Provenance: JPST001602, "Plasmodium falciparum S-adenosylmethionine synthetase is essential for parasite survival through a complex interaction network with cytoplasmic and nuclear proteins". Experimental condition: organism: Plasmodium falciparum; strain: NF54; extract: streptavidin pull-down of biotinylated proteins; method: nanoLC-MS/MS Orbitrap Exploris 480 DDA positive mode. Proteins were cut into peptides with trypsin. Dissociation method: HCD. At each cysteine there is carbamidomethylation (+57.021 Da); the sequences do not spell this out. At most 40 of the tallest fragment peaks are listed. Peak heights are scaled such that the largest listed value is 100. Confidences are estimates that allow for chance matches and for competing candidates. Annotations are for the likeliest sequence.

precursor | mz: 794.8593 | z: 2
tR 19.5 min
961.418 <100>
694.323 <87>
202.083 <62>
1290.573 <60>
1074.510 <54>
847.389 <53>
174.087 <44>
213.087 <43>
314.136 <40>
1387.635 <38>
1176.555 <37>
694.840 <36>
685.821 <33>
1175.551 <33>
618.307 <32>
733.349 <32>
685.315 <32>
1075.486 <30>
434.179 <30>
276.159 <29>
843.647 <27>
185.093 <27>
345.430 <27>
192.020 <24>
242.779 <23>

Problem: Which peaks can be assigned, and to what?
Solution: 961.42 -> y_8 | 694.32 -> y_12^2 | 202.08 -> b_2 | 1290.57 -> y_11 | 1074.51 -> y_9 | 847.39 -> y_7 | 174.09 -> a_2 | 213.09 -> PD internal | 314.14 -> PDT internal | 1387.64 -> y_12 | 1176.56 -> y_10 isotope | 685.82 -> y_12-18^2 isotope | 1175.55 -> y_10 | 618.31 -> y_5 | 733.35 -> y_6 | 685.32 -> y_12-18^2 | 276.16 -> y_2 | 185.09 -> SP internal

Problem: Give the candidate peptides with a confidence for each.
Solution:
#1 NSPDTLNNDLNDEK 99%

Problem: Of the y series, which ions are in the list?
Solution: y2, y5, y6, y7, y8, y9, y10, y11 and y12.

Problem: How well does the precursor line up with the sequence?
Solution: Against the calculated m/z of 794.8579, the error is +1.8 ppm.

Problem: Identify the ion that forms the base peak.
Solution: That's y_8 at m/z 961.418, in other words the last 8 residues (NNDLNDEK), charge 1+.